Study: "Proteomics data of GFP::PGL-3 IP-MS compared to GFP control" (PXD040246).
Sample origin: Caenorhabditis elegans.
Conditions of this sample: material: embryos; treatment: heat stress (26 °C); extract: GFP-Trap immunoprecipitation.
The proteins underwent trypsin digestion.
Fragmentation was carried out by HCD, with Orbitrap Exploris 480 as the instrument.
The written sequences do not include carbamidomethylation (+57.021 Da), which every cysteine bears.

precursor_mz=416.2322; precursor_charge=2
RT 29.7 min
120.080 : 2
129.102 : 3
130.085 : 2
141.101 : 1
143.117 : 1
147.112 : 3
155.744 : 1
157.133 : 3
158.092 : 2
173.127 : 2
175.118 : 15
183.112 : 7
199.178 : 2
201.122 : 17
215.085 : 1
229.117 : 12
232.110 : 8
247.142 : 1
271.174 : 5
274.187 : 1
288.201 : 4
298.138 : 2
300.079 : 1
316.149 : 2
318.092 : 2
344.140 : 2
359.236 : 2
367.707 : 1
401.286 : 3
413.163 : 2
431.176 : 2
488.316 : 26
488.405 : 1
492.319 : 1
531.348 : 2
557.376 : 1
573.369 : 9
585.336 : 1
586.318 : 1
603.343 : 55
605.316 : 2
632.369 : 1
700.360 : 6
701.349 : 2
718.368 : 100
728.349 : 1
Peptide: IDDSLLR
Estimated confidence: 0.50
Competing matches: IDDSIIR - 0.50
The I/L forms fit the peaks equally well.
Precursor neutral mass: 830.450 Da
Peak labels (top candidate): 718.368: y6, 603.343: y5, 488.316: y4, 201.122: a2, 175.118: y1, 229.117: b2, 700.360: y6-H2O, 271.174: y2-NH3, 288.201: y2, 401.286: y3, 413.163: b4-H2O, 701.349: y6-NH3, 316.149: a3, 431.176: b4, 318.092: int. DDS, 158.092: y1-NH3, 344.140: b3, 585.336: y5-H2O, 586.318: y5-NH3, 300.079: int. DDS-H2O